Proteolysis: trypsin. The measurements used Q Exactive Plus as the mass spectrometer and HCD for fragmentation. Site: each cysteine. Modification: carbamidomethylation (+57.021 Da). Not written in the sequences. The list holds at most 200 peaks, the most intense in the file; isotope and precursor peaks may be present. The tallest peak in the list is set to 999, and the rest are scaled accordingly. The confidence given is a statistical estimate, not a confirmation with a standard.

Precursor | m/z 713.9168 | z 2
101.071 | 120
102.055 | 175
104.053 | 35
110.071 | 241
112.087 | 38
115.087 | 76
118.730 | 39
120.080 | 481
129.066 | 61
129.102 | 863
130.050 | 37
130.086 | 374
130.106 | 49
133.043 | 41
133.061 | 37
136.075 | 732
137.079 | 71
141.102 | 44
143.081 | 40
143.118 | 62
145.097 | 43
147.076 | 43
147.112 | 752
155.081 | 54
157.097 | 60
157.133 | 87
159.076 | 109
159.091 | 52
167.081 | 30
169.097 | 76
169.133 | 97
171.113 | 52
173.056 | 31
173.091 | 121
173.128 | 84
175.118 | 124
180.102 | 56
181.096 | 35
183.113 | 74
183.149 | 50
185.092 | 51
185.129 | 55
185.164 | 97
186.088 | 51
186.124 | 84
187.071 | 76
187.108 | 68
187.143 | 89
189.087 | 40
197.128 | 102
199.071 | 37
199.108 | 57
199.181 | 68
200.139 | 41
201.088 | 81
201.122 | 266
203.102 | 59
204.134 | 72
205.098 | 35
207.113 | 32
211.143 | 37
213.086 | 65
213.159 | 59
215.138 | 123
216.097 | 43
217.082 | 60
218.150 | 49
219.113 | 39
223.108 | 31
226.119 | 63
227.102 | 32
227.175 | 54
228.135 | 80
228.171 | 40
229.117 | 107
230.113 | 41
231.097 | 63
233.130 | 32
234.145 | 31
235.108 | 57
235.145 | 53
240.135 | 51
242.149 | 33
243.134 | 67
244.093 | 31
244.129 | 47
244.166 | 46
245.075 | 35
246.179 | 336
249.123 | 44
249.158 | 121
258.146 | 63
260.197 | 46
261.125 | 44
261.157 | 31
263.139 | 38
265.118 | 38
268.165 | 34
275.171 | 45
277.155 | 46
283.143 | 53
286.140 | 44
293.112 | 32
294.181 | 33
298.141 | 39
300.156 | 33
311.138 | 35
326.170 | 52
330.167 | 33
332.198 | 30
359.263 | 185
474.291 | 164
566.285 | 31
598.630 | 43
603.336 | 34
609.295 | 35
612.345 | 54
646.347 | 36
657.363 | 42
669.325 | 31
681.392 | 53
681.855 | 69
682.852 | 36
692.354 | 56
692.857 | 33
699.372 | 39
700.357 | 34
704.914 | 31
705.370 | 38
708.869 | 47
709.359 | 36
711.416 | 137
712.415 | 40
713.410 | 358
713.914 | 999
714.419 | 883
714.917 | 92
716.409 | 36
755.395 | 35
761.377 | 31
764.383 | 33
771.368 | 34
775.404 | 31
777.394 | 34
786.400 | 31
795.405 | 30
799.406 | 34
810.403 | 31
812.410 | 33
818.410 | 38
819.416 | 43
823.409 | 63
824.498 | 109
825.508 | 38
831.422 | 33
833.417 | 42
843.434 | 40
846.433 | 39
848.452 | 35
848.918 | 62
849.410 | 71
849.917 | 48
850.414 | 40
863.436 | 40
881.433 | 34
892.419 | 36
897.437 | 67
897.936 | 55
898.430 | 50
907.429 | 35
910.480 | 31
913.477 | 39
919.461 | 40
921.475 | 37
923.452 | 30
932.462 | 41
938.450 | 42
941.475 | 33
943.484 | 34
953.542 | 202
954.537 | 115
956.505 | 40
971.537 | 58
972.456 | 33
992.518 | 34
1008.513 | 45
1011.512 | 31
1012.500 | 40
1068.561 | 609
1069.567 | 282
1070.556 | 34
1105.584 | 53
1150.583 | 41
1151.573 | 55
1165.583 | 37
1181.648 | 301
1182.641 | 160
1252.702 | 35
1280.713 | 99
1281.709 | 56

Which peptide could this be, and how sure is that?
1. GVAREVVLQ[+0.9840]DIVK 0.99

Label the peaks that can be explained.
y1: 147.112
y2: 246.179
y3: 359.263
y4: 474.291
y5: 603.336
y6: 716.409
b2: 157.097
b3: 228.135
b6: 612.345
b7: 711.416
b8: 824.498
b9: 953.542
b10: 1068.561
b11: 1181.648
b12: 1280.713
y1-NH3: 130.086
y2-H2O: 228.171
y11-H2O: 1252.702
a2: 129.102
a3: 200.139
p-H2O++: 704.914
p++: 713.914
imm E: 102.055
imm R-NH3: 112.087
a2 isotope: 130.106
b7 isotope: 712.415
p++ isotope: 714.419
p++ 2nd isotope: 714.917
b8 isotope: 825.508
b9 isotope: 954.537
b10 isotope: 1069.567
b11 isotope: 1182.641
b12 isotope: 1281.709

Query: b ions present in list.
b2, b3, b6, b7, b8, b9, b10, b11 and b12.